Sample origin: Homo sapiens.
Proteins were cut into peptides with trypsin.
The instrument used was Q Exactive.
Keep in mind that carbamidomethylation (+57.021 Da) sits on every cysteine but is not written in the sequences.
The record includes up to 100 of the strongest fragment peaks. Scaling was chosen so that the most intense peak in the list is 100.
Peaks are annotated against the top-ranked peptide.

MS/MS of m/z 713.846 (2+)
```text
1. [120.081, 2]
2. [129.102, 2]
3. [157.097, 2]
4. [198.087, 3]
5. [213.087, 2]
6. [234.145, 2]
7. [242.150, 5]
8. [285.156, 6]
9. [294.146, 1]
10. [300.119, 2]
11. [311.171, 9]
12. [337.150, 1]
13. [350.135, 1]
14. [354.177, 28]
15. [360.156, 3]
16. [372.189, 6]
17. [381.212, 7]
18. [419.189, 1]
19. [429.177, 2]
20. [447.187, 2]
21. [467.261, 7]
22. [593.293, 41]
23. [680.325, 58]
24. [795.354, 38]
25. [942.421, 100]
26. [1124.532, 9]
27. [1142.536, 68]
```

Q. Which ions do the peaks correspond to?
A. y2 +SK (234.145), y3 +F (381.212), y5 +PD (593.293), y6 +S (680.325), y7 +D (795.354), y8 +F (942.421), y10 +SL (1142.536), b1 +[Carbamyl]-L (157.097), b2 +Q (285.156), b3 +S (372.189), y10-H2O (1124.532), b3-H2O (354.177), b4-H2O (467.261), a1 (129.102), PD internal (213.087), DSP internal (300.119), FDS internal (350.135), PDF internal (360.156), FDSP internal (447.187), immonium F (120.081)

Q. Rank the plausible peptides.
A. [Carbamyl]-LQSLFDSPDFSK, 90%

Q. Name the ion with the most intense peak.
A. The peak at m/z 942.421 is assigned to y8, which represents the last 8 residues (FDSPDFSK), charge 1+.

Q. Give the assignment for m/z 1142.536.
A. It is y10 at m/z 1142.536: the last 10 residues (SLFDSPDFSK), charge 1+.

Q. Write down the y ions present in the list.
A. y2, y3, y5, y6, y7, y8 and y10.

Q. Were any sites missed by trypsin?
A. No missed sites.